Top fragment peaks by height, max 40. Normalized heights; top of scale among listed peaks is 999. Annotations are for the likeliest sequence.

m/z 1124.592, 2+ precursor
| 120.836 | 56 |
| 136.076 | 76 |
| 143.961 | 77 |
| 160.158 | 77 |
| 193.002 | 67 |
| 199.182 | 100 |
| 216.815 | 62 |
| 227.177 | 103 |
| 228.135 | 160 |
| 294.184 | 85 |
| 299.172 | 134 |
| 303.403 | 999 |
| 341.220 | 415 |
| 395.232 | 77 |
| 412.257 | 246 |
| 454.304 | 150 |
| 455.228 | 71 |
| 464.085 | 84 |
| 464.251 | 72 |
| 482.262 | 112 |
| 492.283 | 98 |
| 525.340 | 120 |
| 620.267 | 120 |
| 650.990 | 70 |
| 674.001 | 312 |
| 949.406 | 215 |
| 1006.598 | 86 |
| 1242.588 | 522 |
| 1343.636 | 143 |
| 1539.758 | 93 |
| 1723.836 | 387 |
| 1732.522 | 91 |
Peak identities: 199.182 = a2, 227.177 = b2, 228.135 = internal-IN, 294.184 = internal-PPV, 299.172 = internal-NLA, 341.220 = b3, 395.232 = internal-PVTP, 412.257 = internal-INLA, 454.304 = b4, 482.262 = internal-PSPVT, 492.283 = internal-PVTPP, 525.340 = b5, 620.267 = y5, 949.406 = y8, 1006.598 = b10, 1242.588 = y11, 1343.636 = y12, 1539.758 = y14, 1723.836 = y16
Candidate sequences:
#1 IINLAPSPVTPPVPTMPGMC[+57.0215]R (prob. 90%)
PTMs: carbamidomethylation on C20 | Calculated mass: 2247.1578 Da | Explained intensity: 61% | Bonds covered: 9 of 20 | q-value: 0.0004

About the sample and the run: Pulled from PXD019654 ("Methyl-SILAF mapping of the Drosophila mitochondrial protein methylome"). The sample under study is from Drosophila melanogaster. Digestion was done with trypsin. Acquired with HCD fragmentation.